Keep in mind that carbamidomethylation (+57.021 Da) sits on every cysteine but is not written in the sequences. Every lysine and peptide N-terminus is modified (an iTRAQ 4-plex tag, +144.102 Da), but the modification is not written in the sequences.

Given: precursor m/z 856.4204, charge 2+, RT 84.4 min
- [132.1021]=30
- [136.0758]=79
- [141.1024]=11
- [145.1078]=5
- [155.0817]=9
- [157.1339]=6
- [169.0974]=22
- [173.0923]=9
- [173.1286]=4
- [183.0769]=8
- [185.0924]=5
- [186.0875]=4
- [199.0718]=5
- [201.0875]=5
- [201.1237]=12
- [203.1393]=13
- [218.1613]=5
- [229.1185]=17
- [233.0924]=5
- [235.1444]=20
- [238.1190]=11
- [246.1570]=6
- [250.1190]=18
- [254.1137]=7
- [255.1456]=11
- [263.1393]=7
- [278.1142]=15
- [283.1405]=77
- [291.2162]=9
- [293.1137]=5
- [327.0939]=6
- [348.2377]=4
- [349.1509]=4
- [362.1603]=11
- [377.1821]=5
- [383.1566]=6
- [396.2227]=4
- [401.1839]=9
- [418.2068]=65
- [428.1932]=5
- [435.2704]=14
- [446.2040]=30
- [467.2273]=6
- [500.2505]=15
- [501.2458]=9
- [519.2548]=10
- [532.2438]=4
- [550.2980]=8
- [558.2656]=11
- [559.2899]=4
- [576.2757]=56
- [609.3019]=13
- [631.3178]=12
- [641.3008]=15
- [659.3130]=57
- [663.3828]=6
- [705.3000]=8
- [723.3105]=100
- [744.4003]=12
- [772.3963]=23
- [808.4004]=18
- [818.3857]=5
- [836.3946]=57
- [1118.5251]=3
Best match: TGDTGM(ox)LPANYVEAI
Assignment confidence: confident
Calculated monoisotopic mass: 1710.8256 Da
Precursor error: +0.4 ppm
Backbone bonds with an ion: 9 of 14
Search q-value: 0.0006
Species: Homo sapiens
Observed mass: 1710.826 Da
Annotation: 723.3105: b6; 136.0758: Y immonium; 283.1405: int(PAN); 418.2068: b3; 836.3946: b7; 659.3130: b6-CH4SO; 576.2757: b5; 446.2040: int(PANY); 132.1021: y1; 772.3963: b7-CH4SO; 169.0974: int(PA); 235.1444: int(YV-CO); 250.1190: int(NY-CO); 808.4004: a7; 229.1185: int(VE); 278.1142: int(NY); 203.1393: y2; 201.1237: int(VE-CO); 141.1024: int(PA-CO); 558.2656: b5-H2O; 519.2548: b4; 173.0923: int(EA-CO); 501.2458: b4-H2O; 705.3000: b6-H2O; 183.0769: int(EA-H2O); 263.1393: int(YV); 246.1570: b1; 218.1613: a1; 377.1821: int(NYV); 145.1078: cleaved tag; 818.3857: b7-H2O; 201.0875: int(EA); 349.1509: int(ANY); 186.0875: int(AN); 396.2227: int(LPAN); 1118.5251: b10

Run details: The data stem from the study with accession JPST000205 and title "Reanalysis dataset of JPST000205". Sample origin: Homo sapiens. Conditions of this sample: strain: HCT116; material: cells; health: colorectal cancer; itraq mix: metastatic clone (116, 117) vs non-metastatic parent clone (114, 115). Proteins were subjected to digestion with trypsin. The spectra were recorded on LTQ Orbitrap Velos.